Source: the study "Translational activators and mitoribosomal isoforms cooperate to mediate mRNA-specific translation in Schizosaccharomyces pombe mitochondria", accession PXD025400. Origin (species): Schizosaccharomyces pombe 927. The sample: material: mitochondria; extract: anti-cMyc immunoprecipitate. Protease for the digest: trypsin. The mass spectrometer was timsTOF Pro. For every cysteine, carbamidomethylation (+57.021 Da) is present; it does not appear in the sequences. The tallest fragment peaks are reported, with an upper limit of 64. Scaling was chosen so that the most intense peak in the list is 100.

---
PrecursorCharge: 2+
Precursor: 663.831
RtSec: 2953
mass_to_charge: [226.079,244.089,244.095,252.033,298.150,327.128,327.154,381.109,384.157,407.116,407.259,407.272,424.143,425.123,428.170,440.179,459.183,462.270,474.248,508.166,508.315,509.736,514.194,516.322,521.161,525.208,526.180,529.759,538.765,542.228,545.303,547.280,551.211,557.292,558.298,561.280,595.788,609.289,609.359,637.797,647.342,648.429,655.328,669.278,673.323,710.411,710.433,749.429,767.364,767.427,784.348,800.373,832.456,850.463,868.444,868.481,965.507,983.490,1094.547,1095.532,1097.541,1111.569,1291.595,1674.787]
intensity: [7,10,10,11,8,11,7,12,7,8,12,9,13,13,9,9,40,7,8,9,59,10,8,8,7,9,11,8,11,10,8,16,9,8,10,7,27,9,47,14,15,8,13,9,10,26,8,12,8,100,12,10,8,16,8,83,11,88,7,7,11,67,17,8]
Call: TNQDTGTTTLFK
Confidence: 99%
Molecular formula: C56H91N15O22 | Monoisotopic mass: 1325.6463 Da | Share of listed intensity explained: 57% | From protein: Protein pbn1 (pbn1, O94472) | Measured neutral mass: 1325.647 Da | Order not fixed by the main ion series: T1-N2, L10-K12
Assigned peaks: 327.128: b3-17, 407.259: y3, 459.183: b4, 508.315: y4, 542.228: b5-18, 547.280: y10-18^2, 609.359: y5, 655.328: prec-17^2, 710.411: y6, 749.429: y7-18, 767.427: y7, 850.463: y8-18, 868.481: y8, 965.507: y9-18, 983.490: y9, 1094.547: y10-17, 1111.569: y10